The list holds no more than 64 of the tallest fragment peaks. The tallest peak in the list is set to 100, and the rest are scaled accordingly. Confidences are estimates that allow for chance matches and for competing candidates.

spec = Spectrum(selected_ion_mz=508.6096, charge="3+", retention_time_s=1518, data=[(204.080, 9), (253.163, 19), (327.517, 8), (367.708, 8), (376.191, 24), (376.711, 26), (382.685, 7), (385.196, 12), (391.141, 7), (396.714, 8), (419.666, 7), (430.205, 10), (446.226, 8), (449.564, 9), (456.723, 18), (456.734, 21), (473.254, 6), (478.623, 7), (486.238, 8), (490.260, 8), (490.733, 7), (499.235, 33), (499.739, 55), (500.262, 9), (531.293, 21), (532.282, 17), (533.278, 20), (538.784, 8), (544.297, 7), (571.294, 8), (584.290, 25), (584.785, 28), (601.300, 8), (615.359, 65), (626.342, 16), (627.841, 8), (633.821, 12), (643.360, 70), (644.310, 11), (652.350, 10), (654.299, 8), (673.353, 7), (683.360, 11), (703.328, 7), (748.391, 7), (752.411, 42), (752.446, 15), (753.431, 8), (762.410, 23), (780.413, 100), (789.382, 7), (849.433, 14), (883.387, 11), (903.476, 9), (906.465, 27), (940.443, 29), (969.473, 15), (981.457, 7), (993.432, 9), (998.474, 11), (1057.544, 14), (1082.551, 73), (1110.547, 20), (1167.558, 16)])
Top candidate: IRFPEHC(cam)GIGIKP
Posterior probability: 95%
Runners-up: none found
Mods: carbamidomethylation on C7
Theoretical neutral mass: 1522.8079 Da
Precursor error: -0.6 ppm
Bond coverage: 6 of 12
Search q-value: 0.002
Protein's organism: Escherichia coli
Observed mass: 1522.807 Da
Cleavage: one end was not made by the enzyme
Order taken from the database: I1-E5, I11-P13
Interpreted peaks: 643.360 is b5, 780.413 is b6, 940.443 is b7, 499.235 is b8++, 1110.547 is b9, 1167.558 is b10, 584.290 is b10++, 253.163 is b2-NH3, 615.359 is a5, 1082.551 is a9, 762.410 is p++

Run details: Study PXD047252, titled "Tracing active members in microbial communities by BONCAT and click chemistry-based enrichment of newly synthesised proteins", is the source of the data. Species in the dataset: Saccharomyces cerevisiae and Escherichia coli str. K-12 substr. W3110. Enzyme: trypsin. Acquisition was done on Bruker Daltonics timsTOF series.